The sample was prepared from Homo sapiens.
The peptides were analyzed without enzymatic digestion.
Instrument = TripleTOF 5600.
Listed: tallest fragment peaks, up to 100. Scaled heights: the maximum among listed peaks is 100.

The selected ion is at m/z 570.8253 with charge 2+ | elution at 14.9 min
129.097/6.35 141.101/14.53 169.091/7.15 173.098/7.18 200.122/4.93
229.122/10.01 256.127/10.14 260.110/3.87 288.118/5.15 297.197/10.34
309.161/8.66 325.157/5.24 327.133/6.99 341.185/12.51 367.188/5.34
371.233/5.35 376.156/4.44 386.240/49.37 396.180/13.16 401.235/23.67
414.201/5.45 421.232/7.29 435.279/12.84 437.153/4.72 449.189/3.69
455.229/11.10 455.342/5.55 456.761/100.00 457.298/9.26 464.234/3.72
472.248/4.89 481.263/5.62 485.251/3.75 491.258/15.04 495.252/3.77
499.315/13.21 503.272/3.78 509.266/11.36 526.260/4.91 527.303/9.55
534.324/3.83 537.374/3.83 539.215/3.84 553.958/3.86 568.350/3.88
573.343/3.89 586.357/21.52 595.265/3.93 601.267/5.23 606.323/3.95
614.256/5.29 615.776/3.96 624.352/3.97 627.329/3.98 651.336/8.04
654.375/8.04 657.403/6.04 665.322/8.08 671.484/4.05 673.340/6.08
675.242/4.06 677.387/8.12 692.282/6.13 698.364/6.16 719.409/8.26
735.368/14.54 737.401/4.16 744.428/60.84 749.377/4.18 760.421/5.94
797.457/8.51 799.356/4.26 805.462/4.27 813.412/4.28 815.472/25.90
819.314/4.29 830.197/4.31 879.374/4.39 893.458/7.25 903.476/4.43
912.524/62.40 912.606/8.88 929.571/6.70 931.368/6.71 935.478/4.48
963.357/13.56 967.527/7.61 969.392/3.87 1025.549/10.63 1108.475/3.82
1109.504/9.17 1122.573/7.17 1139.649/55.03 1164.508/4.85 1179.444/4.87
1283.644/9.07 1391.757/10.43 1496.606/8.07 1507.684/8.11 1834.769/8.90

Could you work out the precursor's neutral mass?
Taking the proton mass 1.00728 off the m/z and then multiplying by 2 gives 1139.636 Da.

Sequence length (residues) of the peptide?
Length: 12 residues.

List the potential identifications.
{"DLPASASLPAKA": "confident"}

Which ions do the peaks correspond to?
b2	229.122
PAS internal	256.127
PAK internal	297.197
y4	386.240
PASAS internal	414.201
y10 2+	456.761
y5	499.315
y6-H2O	568.350
y6	586.357
y7	657.403
b8-H2O	737.401
y8	744.428
y9-H2O	797.457
y9	815.472
y10	912.524